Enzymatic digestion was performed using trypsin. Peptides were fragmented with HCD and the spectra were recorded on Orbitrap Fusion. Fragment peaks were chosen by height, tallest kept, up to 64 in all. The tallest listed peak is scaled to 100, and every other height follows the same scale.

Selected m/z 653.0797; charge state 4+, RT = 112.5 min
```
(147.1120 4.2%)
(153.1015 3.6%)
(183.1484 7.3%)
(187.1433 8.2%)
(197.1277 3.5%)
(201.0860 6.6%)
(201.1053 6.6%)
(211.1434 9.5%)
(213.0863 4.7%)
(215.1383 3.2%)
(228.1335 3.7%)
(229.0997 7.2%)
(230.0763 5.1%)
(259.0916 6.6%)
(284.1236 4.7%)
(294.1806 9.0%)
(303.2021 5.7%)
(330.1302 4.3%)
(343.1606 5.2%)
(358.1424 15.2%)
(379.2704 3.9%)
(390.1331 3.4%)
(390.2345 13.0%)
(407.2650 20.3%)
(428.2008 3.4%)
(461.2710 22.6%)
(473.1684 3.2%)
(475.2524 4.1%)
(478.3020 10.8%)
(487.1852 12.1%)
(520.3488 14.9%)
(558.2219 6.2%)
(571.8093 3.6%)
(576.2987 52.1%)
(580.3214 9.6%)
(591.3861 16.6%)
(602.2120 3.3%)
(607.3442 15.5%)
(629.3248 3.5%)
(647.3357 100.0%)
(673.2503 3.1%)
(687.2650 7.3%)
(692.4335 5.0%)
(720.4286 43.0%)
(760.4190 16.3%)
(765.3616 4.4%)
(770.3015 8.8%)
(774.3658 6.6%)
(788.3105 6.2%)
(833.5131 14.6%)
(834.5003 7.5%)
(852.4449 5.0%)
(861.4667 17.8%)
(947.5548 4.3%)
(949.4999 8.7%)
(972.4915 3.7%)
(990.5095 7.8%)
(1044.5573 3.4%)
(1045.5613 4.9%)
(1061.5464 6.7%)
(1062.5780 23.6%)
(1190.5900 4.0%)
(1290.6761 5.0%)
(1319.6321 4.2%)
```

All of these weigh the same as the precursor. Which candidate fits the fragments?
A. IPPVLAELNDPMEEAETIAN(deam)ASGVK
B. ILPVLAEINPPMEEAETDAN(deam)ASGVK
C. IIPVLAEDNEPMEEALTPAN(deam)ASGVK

A. Per candidate, the matched b and y ions number 22 for A, 6 for B and 6 for C.

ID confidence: near certain
Peak identities:
147.11: y1
303.20: y3
390.23: y4
461.27: y5
576.30: y6
647.34: y7
760.42: y8
861.47: y9
990.51: y10
1061.55: y11
1190.59: y12
1319.63: y13
774.37: y15(2+)
211.14: b2
407.27: b4
520.35: b5
591.39: b6
720.43: b7
833.51: b8
947.55: b9
1062.58: b10
1290.68: b12
629.32: y7-H2O
972.49: y10-H2O
765.36: y15-H2O(2+)
1045.56: b10-NH3
183.15: a2
379.27: a4
692.43: a7
187.14: int TI-CO
197.13: int PV
201.09: int AE
201.11: int PM-CO
213.09: int DP
215.14: int TI
228.13: int LN
229.10: int PM
230.08: int ND
259.09: int EE
294.18: int PPV
330.13: int EEA
343.16: int LND
358.14: int PME
390.13: int MEE
473.17: int DPME
478.30: int PPVLA
487.19: int PMEE
558.22: int PMEEA
607.34: int PPVLAE
687.27: int PMEEAE